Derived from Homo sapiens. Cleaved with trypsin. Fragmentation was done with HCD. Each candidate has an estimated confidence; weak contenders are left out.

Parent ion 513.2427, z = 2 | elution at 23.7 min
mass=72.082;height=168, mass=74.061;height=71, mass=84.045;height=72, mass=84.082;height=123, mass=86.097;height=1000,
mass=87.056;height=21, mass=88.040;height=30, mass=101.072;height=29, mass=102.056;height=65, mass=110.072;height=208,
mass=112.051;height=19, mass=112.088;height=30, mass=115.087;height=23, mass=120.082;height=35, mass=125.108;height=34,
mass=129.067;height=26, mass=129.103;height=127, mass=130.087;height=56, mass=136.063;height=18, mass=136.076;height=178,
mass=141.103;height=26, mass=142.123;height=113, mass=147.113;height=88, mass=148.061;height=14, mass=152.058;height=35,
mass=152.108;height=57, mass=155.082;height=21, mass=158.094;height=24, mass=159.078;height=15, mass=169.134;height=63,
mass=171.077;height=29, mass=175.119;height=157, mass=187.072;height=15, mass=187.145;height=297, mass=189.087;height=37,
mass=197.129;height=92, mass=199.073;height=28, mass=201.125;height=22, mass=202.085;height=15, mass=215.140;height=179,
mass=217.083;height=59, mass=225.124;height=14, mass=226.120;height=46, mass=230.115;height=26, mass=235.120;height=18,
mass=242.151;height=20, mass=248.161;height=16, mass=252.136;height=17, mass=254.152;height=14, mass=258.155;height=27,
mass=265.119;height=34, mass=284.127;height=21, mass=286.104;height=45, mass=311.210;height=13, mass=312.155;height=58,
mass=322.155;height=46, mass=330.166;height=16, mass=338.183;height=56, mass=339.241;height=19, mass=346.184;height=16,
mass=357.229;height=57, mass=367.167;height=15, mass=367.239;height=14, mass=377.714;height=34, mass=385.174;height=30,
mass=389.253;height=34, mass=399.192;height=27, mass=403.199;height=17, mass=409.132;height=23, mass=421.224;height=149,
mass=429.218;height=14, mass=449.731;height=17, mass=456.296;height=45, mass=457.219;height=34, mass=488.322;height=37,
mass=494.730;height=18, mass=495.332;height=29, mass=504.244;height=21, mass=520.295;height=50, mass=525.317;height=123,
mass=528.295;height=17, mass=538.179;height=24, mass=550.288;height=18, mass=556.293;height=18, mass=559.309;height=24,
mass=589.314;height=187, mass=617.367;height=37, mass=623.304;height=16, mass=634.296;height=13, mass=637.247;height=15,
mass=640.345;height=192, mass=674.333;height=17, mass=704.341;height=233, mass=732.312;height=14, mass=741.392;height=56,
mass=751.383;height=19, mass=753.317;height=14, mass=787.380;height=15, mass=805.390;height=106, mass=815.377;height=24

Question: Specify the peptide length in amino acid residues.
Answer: It contains 8 residues.

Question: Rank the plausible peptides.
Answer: (pyro)-QC(cam)HEVLTR
Probability: 0.90
Also possible: -

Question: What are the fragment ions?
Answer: [(86.097, "L/I immonium"), (110.072, "H immonium"), (72.082, "V immonium"), (175.119, "y_1"), (84.045, "a_1"), (74.061, "T immonium"), (102.056, "E immonium"), (488.322, "y_4"), (617.367, "y_5"), (377.714, "y_6++"), (389.253, "y_3"), (112.088, "R-NH3 immonium"), (101.072, "Q immonium"), (258.155, "y_2-H2O"), (158.094, "y_1-NH3"), (538.179, "b_4"), (409.132, "b_3"), (504.244, "p-H2O++"), (637.247, "b_5"), (732.312, "b_6-H2O")]

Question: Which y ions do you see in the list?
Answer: y1, y3, y4, y5 and y6.

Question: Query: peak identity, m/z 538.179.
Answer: The signal at m/z 538.179 corresponds to b_4, namely the first 4 residues (QCHE), charge 1+.